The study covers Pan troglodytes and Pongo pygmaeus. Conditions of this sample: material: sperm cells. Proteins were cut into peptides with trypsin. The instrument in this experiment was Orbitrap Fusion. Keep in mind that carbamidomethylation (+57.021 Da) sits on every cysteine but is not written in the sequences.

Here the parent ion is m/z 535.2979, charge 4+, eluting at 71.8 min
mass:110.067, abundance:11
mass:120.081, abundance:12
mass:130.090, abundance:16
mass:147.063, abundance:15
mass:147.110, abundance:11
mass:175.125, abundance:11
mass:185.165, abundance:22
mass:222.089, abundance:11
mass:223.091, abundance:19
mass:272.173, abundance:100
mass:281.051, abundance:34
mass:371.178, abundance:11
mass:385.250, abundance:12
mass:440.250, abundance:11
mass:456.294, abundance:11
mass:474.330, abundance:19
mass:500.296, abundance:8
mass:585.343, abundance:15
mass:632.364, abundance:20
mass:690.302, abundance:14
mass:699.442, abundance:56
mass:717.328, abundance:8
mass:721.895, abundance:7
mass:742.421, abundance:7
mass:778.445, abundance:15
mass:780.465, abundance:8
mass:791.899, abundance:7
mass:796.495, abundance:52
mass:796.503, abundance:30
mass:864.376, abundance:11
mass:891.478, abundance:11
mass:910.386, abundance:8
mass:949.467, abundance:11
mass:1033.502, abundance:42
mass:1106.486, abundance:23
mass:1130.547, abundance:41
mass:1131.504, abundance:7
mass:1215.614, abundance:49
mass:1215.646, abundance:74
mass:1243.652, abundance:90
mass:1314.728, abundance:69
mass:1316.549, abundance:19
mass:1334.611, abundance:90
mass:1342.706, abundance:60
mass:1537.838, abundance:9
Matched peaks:
474.330  y_4
699.442  y_6 +PQ
796.495  y_7 +P
721.895  y_13(2+)
778.445  y_14(2+) +L
1033.502  b_9
1130.547  b_10 +P
1342.706  b_12 +LV
185.165  a_2
440.250  PQLT internal
Candidates, best first:
1) LVNQQLLADPLVPPQLTIK plus a calcium ion in place of two protons (+37.947 Da), site not determined - 90%
Observed mass: 2137.162 Da